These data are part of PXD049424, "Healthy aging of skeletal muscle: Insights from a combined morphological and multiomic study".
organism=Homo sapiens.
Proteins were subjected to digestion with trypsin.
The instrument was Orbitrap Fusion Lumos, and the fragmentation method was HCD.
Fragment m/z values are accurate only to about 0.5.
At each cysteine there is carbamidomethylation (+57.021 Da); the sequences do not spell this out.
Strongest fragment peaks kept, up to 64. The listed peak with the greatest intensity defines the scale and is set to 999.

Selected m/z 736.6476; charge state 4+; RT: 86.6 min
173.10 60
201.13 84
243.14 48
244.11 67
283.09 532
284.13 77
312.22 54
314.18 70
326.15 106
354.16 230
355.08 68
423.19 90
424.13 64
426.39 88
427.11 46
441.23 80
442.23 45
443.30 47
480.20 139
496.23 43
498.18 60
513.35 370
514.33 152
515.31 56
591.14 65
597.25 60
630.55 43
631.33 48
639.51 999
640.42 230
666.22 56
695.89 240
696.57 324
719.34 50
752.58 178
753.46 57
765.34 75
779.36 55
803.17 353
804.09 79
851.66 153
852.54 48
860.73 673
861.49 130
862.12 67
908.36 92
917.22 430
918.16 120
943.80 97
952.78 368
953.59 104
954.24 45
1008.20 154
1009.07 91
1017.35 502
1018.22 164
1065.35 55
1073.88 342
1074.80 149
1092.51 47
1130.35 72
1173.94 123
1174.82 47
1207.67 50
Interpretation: no peptide assigned